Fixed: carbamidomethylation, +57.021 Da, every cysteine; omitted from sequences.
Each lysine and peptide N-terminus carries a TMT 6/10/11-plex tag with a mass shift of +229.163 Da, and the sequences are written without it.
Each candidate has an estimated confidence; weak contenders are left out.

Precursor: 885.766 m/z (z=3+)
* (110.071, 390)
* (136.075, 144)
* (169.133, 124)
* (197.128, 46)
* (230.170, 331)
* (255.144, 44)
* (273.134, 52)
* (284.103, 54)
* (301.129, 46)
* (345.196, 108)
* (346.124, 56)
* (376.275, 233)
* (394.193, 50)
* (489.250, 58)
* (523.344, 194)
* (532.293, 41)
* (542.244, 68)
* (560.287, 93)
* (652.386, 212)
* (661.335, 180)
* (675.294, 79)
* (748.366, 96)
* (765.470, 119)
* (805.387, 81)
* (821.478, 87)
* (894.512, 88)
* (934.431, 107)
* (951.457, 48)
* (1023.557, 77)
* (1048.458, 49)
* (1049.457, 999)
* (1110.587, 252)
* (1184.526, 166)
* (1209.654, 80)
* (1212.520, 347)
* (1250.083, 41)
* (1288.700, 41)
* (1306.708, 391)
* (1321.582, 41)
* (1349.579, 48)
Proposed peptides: {"DGSATSGEDYHPVSEEIEFK": "99%"}
Mods: only the fixed ones
Formula: C110[13C]8H177N25[15N]2O42
Monoisotopic mass: 2654.2754 Da
Matched intensity: 94%
Bond coverage: 18 of 19
Taxon: Mus musculus
Precursor neutral mass: 2654.276 Da
Matched peaks: 376.275 (y1) | 523.344 (y2) | 652.386 (y3) | 765.470 (y4) | 894.512 (y5) | 1023.557 (y6) | 1110.587 (y7) | 1209.654 (y8) | 1306.708 (y9) | 345.196 (b1) | 489.250 (b3) | 560.287 (b4) | 661.335 (b5) | 748.366 (b6) | 805.387 (b7) | 934.431 (b8) | 1049.457 (b9) | 1212.520 (b10) | 1349.579 (b11) | 675.294 (b11++) | 1288.700 (y9-H2O) | 532.293 (a4) | 1184.526 (a10) | 1321.582 (a11) | 169.133 (internal-PV-CO) | 197.128 (internal-PV) | 273.134 (internal-YH-CO) | 301.129 (internal-YH) | 346.124 (internal-SEE) | 542.244 (internal-PVSEE) | 110.071 (imm H) | 136.075 (imm Y) | 230.170 (cleaved tag)

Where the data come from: Sample species: Mus musculus. The sample: strain: C57BL/6J; genotype: wild type. The sample was digested using trypsin. Data were collected on Orbitrap Fusion Lumos.